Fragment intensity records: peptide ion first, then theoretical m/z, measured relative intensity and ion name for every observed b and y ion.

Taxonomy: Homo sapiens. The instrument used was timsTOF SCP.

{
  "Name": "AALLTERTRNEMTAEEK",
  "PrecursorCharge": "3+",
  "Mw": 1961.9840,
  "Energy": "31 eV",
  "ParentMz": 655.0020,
  "peak_mz": [276.155, 369.250, 470.297, 577.283, 628.341, 682.833, 744.385, 755.441, 779.904, 837.366, 844.425, 908.947, 910.962, 951.409],
  "rel_int": [5532, 4163, 10000, 4517, 8628, 5586, 3857, 4417, 5078, 1218, 7769, 5938, 3960, 4011],
  "ann": ["y2", "b4", "b5", "y5", "b11^2+", "y11^2+", "b13^2+", "b7", "b14^2+", "y7", "b15^2+", "b16^2+", "y15^2+", "y8"]
}

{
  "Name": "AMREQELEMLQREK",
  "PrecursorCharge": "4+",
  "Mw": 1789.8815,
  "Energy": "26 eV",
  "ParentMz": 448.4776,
  "peak_mz": [402.723, 432.257, 467.245, 560.315, 616.287, 673.399, 745.330, 933.482],
  "rel_int": [8467, 5107, 10000, 3066, 5547, 6567, 3577, 1460],
  "ann": ["y6^2+", "y3", "y7^2+", "y4", "b5", "y5", "b6", "y7"]
}

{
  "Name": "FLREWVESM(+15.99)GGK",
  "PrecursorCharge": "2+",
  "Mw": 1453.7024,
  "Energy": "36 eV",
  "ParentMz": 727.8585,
  "peak_mz": [261.156, 408.191, 417.261, 495.223, 546.303, 723.334, 732.383, 831.451, 1194.561],
  "rel_int": [7817, 1035, 10000, 5864, 6665, 6665, 2184, 7124, 8159],
  "ann": ["y3", "y4", "b3", "y5", "b4", "y7", "b5", "b6", "b9"]
}

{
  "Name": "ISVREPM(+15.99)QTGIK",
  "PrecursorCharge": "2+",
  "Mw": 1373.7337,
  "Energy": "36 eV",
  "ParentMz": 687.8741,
  "peak_mz": [260.197, 317.218, 418.266, 456.293, 546.325, 585.336, 682.388, 790.413, 829.424, 957.482, 1058.530, 1115.551, 1228.635],
  "rel_int": [5811, 7524, 7905, 10000, 8188, 6001, 8096, 8096, 5811, 5713, 6001, 5903, 6855],
  "ann": ["y2", "y3", "y4", "b4", "y5", "b5", "b6", "y7", "b7", "b8", "b9", "b10", "b11"]
}

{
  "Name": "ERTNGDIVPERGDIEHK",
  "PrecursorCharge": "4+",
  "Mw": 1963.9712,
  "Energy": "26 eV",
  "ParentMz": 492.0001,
  "peak_mz": [284.172, 337.149, 393.691, 501.242, 526.298, 540.775, 558.263, 590.309, 646.852, 673.290, 786.374, 840.421, 841.411, 885.442, 1080.543],
  "rel_int": [3511, 3855, 5767, 1536, 2225, 10000, 2822, 3950, 3918, 7241, 2791, 282, 2445, 1160, 2822],
  "ann": ["y2", "b6^2+", "b7^2+", "b4", "y4", "y9^2+", "b5", "y10^2+", "y11^2+", "b6", "b7", "y15^2+", "b15^2+", "b8", "y9"]
}

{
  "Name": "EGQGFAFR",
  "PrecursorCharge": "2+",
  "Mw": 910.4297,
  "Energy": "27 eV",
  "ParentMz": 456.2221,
  "peak_mz": [315.130, 322.187, 393.224, 540.293, 597.314, 725.373, 782.394],
  "rel_int": [1597, 4951, 10000, 4756, 3647, 2573, 2183],
  "ann": ["b3", "y2", "y3", "y4", "y5", "y6", "y7"]
}

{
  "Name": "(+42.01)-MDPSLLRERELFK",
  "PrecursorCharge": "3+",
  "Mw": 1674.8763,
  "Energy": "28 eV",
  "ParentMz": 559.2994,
  "peak_mz": [289.085, 489.280, 536.308, 635.316, 645.880, 694.406, 751.920, 821.452],
  "rel_int": [5215, 8896, 3865, 613, 10000, 9141, 7056, 5337],
  "ann": ["b2", "y7^2+", "y4", "b10^2+", "y10^2+", "y11^2+", "y12^2+", "y6"]
}

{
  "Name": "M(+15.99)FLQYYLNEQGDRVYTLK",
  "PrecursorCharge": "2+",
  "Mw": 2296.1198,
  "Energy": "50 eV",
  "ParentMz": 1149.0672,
  "peak_mz": [295.111, 361.245, 408.195, 524.308, 536.254, 699.317, 779.477, 862.380, 951.526, 975.464, 1079.584, 1322.670, 1346.609],
  "rel_int": [8750, 5098, 7500, 3750, 9326, 9136, 10000, 6729, 9136, 8848, 7212, 3655, 4326],
  "ann": ["b2", "y3", "b3", "y4", "b4", "b5", "y6", "b6", "y8", "b7", "y9", "y11", "b10"]
}

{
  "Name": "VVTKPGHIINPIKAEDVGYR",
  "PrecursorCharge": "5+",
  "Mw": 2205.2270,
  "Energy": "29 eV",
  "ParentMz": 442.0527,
  "peak_mz": [338.182, 360.214, 395.204, 469.241, 494.272, 530.319, 582.361, 609.299, 631.330, 719.420, 738.342, 809.379, 889.981, 937.474],
  "rel_int": [5693, 9077, 10000, 9023, 4871, 7744, 3538, 5024, 3435, 4819, 3845, 2717, 461, 3999],
  "ann": ["y2", "b7^2+", "y3", "y8^2+", "y4", "b10^2+", "b6", "y5", "y11^2+", "b7", "y6", "y7", "y16^2+", "y8"]
}

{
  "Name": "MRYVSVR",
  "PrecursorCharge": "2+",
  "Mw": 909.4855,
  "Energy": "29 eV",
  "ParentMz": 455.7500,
  "peak_mz": [274.187, 288.149, 361.219, 451.212, 460.288, 550.281, 623.351, 637.313, 736.381],
  "rel_int": [3816, 2966, 3660, 1956, 5112, 2649, 10000, 3218, 2397],
  "ann": ["y2", "b2", "y3", "b3", "y4", "b4", "y5", "b5", "b6"]
}